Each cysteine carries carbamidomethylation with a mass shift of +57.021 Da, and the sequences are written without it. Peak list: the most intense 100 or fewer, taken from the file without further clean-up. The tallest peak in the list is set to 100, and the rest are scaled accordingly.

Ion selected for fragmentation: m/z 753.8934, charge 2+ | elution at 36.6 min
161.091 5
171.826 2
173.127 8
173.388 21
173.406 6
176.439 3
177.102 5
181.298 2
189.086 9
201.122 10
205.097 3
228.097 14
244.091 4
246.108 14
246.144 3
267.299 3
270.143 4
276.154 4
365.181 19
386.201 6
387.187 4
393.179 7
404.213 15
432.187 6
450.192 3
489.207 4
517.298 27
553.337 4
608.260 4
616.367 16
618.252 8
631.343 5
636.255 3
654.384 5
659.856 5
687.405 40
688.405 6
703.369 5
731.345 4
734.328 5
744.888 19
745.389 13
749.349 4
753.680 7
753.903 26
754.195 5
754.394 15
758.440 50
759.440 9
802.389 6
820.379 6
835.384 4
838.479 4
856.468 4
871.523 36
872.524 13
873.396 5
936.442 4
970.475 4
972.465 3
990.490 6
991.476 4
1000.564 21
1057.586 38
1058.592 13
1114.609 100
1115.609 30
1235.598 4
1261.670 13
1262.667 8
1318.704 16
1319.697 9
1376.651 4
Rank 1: TSGFGGELAAVIQEK (firm)
Precursor mass error: -0.2 ppm
Cleavages seen: 13 of 14
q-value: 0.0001
Protein's organism: Ferrimicrobium acidiphilum
Neutral mass: 1505.772 Da
Peak annotations:
y2: 276.154
y3: 404.213
y4: 517.298
y5: 616.367
y6: 687.405
y7: 758.440
y8: 871.523
y9: 1000.564
y10: 1057.586
y11: 1114.609
y12: 1261.670
y12^2: 631.343
y13: 1318.704
y13^2: 659.856
y14^2: 703.369
b2: 189.086
b3: 246.108
b4: 393.179
b5: 450.192
b7: 636.255
b8: 749.349
b9: 820.379
b11: 990.490
y3-H2O: 386.201
y3-NH3: 387.187
b3-H2O: 228.097
b5-H2O: 432.187
b6-H2O: 489.207
b7-H2O: 618.252
b8-H2O: 731.345
b10-H2O: 873.396
b11-H2O: 972.465
a2: 161.091
a4: 365.181
prec-H2O^2: 744.888
internal GF-CO: 177.102
internal GF: 205.097
internal GGE: 244.091
y6 isotope: 688.405
prec-H2O^2 isotope: 745.389
y7 isotope: 759.440
y8 isotope: 872.524
y10 isotope: 1058.592
y11 isotope: 1115.609
y12 isotope: 1262.667
y13 isotope: 1319.697

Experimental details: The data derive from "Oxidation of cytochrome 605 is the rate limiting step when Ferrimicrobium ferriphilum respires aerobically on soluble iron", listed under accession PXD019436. Material from Ferrimicrobium acidiphilum DSM 19497 was analysed. Conditions of this sample: run type: fraction series; strain: DSM 19497; material: cells; fraction: basic reverse phase fraction 09. Protease: trypsin. Data were collected with HCD fragmentation on Orbitrap Fusion.